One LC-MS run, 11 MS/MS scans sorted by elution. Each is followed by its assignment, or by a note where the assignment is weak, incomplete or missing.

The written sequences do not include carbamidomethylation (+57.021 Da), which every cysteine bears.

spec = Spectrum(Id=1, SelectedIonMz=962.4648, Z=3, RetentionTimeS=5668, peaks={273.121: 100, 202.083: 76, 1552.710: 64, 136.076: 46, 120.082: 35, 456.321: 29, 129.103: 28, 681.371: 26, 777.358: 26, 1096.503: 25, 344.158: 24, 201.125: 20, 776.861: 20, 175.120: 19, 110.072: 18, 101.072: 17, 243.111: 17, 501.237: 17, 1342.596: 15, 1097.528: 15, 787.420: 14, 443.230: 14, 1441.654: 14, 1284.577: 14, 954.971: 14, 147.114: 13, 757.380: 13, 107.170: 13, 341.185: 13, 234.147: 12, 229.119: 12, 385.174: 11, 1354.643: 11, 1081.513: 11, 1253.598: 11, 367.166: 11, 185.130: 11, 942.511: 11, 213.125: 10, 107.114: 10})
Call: SNAIDLYVTNQIPTEEPEKSEYESK at M+1
ID confidence: 0.45
Competing matches: SNAIDLYVTN[+0.9840]QIPTEEPEKSEYESK (prob. 0.35); SNAIDLYVTNQ[+0.9840]IPTEEPEKSEYESK (prob. 0.10)
A deamidated peptide is hard to tell from a heavier isotope of the unmodified one.
Ion assignments, taking the likeliest candidate:
immonium Q	101.072
y1-H2O	129.103
immonium Y	136.076
y1	147.114
int(AI)	185.130
int(VT)	201.125
b2	202.083
int(ID)	229.119
y2	234.147
int(NQ)	243.111
b3	273.121
int(TNQ)	344.158
int(VTNQ)	443.230
b5	501.237
y13²⁺	776.861
y13²⁺ 13C	777.358
y13	1552.710

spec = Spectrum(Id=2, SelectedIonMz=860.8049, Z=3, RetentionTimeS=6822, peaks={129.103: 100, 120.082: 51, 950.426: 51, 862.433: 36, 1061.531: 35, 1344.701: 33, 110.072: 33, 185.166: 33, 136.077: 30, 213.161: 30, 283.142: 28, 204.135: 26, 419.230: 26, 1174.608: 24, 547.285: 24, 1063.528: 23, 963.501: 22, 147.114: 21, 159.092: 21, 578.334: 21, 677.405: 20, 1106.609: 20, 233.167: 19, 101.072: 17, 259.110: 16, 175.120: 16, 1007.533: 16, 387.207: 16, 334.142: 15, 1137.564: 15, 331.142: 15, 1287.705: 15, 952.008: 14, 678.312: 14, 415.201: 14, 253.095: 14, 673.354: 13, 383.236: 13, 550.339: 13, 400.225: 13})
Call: VILDHVSGWVKPGQVTALMGASGAGK at M+2
ID confidence: 0.99
Ion assignments:
immonium Q	101.072
immonium H	110.072
y1-H2O	129.103
y1	147.114
immonium W	159.092
a2	185.166
y2	204.135
b2	213.161
int(DH)	253.095
int(PGQ)	283.142
int(SGW)	331.142
y9-H2O²⁺	387.207
y5	419.230
y7	547.285
a5	550.339
b5	578.334
b6	677.405
y11	963.501
b9	1007.533
b10	1106.609
y24-H2O²⁺	1174.608
y15	1344.701

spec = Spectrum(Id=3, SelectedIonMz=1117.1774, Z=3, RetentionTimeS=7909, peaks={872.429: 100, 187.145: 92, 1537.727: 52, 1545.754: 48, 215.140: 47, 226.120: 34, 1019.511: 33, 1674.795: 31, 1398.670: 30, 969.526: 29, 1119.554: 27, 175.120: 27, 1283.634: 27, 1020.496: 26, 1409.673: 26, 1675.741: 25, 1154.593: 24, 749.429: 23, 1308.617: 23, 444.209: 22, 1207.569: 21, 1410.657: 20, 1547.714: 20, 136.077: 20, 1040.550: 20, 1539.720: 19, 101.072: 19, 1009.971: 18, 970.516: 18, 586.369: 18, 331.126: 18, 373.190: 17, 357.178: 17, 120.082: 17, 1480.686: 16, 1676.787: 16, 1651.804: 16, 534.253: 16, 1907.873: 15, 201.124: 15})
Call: TLSCTGMATICNMGAEIGATTSTFPYQEAHK at M+1
ID confidence: 0.85
Ion assignments:
immonium Q	101.072
immonium F	120.082
immonium Y	136.077
a2	187.145
int(LS)	201.124
b2	215.140
y7	872.429
y8	1019.511
y10	1207.569
y11	1308.617
y12	1409.673
y13	1480.686
y14	1537.727

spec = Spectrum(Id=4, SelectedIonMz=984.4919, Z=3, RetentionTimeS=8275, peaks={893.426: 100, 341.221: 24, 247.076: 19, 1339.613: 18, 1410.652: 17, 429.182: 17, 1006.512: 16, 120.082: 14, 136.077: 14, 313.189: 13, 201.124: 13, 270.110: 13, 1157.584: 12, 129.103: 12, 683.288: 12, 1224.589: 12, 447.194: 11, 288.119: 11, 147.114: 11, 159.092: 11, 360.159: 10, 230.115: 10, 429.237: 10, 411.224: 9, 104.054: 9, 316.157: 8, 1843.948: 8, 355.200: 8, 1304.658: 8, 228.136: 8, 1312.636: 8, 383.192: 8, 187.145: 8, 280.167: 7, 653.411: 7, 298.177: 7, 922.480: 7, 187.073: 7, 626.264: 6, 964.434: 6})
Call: EGTIWEGAVYPVTLEFPDEYPSKPPK at M+2
ID confidence: 0.90
Ion assignments:
immonium F	120.082
y1-H2O	129.103
immonium Y	136.077
y1	147.114
immonium W	159.092
b2	187.073
int(GAV)	228.136
b3-H2O	270.110
int(PVT-H2O)	280.167
b3	288.119
int(PVT)	298.177
int(PSK)	313.189
y3	341.221
int(FPD)	360.159
b4-H2O	383.192
y16²⁺	922.480
y10	1157.584
y11	1304.658
y16	1843.948

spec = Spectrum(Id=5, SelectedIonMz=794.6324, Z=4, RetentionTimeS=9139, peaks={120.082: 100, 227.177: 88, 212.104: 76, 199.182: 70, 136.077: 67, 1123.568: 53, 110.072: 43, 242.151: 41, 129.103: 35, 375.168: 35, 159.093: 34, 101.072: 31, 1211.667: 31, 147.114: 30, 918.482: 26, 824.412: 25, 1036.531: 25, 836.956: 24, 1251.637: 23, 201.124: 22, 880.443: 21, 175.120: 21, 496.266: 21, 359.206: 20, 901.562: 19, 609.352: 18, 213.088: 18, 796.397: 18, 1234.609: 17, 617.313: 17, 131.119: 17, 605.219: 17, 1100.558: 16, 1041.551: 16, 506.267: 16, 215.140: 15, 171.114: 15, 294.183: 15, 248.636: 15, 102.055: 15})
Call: DDPNYIQEFSEYPNHIGLGLFDIHSPR at M+2
ID confidence: 0.70
Competing matches: DDPNYIQ[+0.9840]EFSEYPNHIGLGLFDIHSPR at M+1 (prob. 0.10); DDPN[+0.9840]YIQEFSEYPNHIGLGLFDIHSPR at M+1 (prob. 0.05)
A deamidated peptide is hard to tell from a heavier isotope of the unmodified one.
Ion assignments, taking the likeliest candidate:
immonium Q	101.072
immonium E	102.055
immonium H	110.072
immonium F	120.082
immonium Y	136.077
y1	175.120
y4²⁺	248.636
y3	359.206
int(PNY)	375.168
y4	496.266
b5	605.219
y5	609.352
y15²⁺	836.956
y16²⁺	918.482
y9	1041.551
y11	1211.667

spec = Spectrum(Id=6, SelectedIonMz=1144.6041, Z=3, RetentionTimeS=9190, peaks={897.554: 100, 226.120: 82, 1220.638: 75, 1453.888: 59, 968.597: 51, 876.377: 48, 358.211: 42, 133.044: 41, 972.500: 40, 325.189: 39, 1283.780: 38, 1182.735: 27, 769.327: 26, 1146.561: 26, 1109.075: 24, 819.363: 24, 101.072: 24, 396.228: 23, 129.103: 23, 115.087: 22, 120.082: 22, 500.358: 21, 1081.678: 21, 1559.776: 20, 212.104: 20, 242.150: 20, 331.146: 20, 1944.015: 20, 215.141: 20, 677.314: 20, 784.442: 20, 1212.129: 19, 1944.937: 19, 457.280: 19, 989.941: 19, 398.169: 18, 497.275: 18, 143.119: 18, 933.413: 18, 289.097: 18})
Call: NPADYDKINFDDEVDLIGLTTLAPGKDVILR at M+1
ID confidence: 0.90
Ion assignments:
immonium F	120.082
b2	212.104
int(APG)	226.120
b4	398.169
int(PGKDV)	497.275
y4	500.358
b13²⁺	769.327
b15²⁺	876.377
y8	897.554
y9	968.597
y10	1081.678
y11	1182.735
y12	1283.780
y14	1453.888

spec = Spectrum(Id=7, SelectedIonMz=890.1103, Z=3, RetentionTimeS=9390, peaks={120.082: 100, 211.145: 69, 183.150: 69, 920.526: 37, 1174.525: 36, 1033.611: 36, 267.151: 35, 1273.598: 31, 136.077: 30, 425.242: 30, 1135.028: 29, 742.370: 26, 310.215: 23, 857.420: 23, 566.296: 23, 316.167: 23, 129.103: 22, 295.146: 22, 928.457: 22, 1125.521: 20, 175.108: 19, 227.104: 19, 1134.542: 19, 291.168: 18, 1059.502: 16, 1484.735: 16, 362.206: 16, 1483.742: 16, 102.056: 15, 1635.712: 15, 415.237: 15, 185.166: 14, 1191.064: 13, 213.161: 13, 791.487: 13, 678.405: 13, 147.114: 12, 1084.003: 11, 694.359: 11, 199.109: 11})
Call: KGPAPLNLEIPEYDFTDDETLLVG, carrying a sodium ion in place of a proton (+21.982 Da) at an undetermined site
ID confidence: 0.40
Ion assignments:
immonium E	102.056
immonium F	120.082
immonium Y	136.077
y2	175.108
b7	678.405
b8	791.487
b9	920.526
b10	1033.611
b19²⁺	1084.003
b20-H2O²⁺	1125.521
b20²⁺	1134.542
b21²⁺	1191.064
y14	1635.712

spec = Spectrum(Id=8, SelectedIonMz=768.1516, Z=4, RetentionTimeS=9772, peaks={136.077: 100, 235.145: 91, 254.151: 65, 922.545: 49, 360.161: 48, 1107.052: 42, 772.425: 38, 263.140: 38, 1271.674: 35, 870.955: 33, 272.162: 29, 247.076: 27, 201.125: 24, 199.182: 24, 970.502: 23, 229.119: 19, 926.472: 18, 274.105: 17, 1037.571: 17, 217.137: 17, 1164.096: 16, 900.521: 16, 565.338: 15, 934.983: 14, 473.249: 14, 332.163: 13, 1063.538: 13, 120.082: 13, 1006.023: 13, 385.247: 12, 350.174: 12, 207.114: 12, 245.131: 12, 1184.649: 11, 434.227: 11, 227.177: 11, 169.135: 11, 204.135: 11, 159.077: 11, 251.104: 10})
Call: GTIIMDLLSDAAQSETWSHIKPQLTEGK
ID confidence: 0.40
Ion assignments:
b2	159.077
y2	204.135
b3-H2O	254.151
b3	272.162
int(SDA)	274.105
int(IMD)	360.161
b4	385.247
y4	434.227
int(IIMD)	473.249
y7	772.425
y15²⁺	870.955
y8	900.521
y16-NH3²⁺	926.472
y16²⁺	934.983
y17²⁺	970.502
y18²⁺	1006.023
y19²⁺	1063.538
y20²⁺	1107.052

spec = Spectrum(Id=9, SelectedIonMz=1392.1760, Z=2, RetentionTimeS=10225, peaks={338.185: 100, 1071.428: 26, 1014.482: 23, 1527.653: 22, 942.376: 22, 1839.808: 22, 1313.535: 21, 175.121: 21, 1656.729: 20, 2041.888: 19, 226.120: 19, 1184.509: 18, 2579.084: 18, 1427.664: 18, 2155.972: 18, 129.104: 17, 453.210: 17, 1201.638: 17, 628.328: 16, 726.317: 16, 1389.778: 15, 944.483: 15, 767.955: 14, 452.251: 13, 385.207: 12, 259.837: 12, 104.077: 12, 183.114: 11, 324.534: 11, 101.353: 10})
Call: DKIEAALSDALQTLEIEESSADDYR at M+1
ID confidence: 0.85
Competing matches: DKIEAALSDALQ[+0.9840]TLEIEESSADDYR (prob. 0.05)
A deamidated peptide is hard to tell from a heavier isotope of the unmodified one.
Ion assignments, taking the likeliest candidate:
y1	175.121
b2-H2O	226.120
y2	338.185
int(IEAA)	385.207
y3	453.210
b6	628.328
y6	726.317
y8	942.376
y9	1071.428
y10	1184.509
y11	1313.535
y13	1527.653
y18	2041.888

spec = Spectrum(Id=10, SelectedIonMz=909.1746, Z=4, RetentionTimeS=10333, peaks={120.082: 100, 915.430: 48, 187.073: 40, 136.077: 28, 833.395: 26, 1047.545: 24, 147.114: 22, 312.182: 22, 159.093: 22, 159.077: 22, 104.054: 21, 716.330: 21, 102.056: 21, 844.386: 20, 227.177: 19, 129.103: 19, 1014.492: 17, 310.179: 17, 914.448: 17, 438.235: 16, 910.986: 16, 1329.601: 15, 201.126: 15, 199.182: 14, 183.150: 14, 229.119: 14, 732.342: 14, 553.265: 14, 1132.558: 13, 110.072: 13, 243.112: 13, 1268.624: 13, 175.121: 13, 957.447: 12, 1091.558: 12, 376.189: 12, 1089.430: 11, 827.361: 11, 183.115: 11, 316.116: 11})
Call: DALNQALSEELDRDEDVFLMGEEVAQYN[+0.9840]GAYK
ID confidence: 0.90
Ion assignments:
immonium E	102.056
immonium M	104.054
immonium F	120.082
y1-H2O	129.103
immonium Y	136.077
y1	147.114
a2	159.077
int(LS-H2O)	183.115
b2	187.073
int(LS)	201.126
int(LD)	229.119
int(NQ)	243.112
y2	310.179
int(GEE)	316.116
y4	438.235
y5	553.265
y6	716.330
y7-NH3	827.361
y7	844.386
y8	915.430
b17²⁺	957.447
y9	1014.492
y12	1329.601

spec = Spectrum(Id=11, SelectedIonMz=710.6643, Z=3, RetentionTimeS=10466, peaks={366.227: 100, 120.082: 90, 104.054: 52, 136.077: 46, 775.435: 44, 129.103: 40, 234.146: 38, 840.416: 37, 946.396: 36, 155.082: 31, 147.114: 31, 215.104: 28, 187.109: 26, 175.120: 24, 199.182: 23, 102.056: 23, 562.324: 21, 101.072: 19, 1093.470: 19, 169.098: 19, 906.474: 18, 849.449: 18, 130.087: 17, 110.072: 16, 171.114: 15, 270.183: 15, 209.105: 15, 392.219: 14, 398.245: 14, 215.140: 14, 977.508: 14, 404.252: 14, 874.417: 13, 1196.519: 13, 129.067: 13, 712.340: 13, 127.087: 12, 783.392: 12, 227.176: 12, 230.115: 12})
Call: VDSNFFVDFMMGGVSAAVSK + a sodium ion in place of a proton (+21.982 Da) (site open)
ID confidence: 0.40
Ion assignments:
immonium M	104.054
immonium F	120.082
y1-H2O	129.103
y1-NH3	130.087
y1	147.114
int(AV)	171.114
a2	187.109
b2	215.104
int(SAA)	230.115
y2	234.146
y4	404.252
y6	562.324
y9	775.435
y10	906.474
b8	946.396
b9	1093.470

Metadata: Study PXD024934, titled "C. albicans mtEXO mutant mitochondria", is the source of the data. Source organism: Candida albicans. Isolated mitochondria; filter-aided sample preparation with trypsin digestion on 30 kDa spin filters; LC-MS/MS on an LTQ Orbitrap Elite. Sample conditions: material: isolated mitochondria; extract: FASP trypsin digest. Enzyme used for proteolysis: trypsin. Mass spectrometer LTQ Orbitrap Elite, fragmentation HCD.